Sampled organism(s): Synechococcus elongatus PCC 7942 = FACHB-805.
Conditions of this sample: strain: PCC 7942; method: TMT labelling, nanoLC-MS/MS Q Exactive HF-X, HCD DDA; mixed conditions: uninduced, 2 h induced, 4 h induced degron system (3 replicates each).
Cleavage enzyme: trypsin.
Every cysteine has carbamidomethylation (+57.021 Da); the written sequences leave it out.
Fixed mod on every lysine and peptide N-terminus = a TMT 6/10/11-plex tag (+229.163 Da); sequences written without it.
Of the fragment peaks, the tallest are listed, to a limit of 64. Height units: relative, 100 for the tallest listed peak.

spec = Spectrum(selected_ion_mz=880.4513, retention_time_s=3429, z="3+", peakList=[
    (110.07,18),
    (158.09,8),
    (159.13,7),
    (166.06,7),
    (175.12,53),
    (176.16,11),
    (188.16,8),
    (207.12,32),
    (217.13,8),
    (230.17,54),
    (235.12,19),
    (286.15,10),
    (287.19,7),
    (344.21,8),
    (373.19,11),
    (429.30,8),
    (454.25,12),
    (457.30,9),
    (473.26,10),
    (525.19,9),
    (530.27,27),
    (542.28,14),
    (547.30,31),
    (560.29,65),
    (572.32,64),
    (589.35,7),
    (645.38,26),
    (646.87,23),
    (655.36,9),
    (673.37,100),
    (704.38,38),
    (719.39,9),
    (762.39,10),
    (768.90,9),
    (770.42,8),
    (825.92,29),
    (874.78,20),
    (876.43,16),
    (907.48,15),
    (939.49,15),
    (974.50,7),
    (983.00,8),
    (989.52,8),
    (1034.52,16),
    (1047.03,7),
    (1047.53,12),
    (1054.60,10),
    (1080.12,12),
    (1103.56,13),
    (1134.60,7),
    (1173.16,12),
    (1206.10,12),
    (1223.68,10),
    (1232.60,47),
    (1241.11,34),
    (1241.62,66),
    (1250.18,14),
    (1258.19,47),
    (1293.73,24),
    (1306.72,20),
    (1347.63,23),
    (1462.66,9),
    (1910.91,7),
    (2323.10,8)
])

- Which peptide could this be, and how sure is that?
  GGLDFTKDDENINSQPFQR
Assignment confidence: confident

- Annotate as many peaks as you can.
  y1-NH3 at 158.09, y1 at 175.12, whole tag at 230.17, y2-NH3 at 286.15, b1 at 287.19, b2 at 344.21, y6-NH3++ at 373.19, a3 at 429.30, b3 at 457.30, y4-NH3 at 530.27, y4 at 547.30, b4 at 572.32, b7++ at 589.35, b8++ at 646.87, b9++ at 704.38, b5 at 719.39, y6 at 762.39, b10++ at 768.90, b11++ at 825.92, precursor-NH3+++ at 874.78, y7 at 876.43, b13++ at 939.49, b14-NH3++ at 974.50, b14++ at 983.00, y8 at 989.52, y15++ at 1034.52, b15++ at 1047.03, b15++ isotope at 1047.53, y9 at 1103.56, y10 at 1232.60, y11 at 1347.63, y12 at 1462.66

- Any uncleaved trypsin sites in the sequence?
  The peptide has 1, after K7.

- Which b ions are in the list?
  b1, b2, b3, b4, b5, b7, b8, b9, b10, b11, b13, b14 and b15.

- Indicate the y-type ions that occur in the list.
  y1, y4, y6, y7, y8, y9, y10, y11, y12 and y15.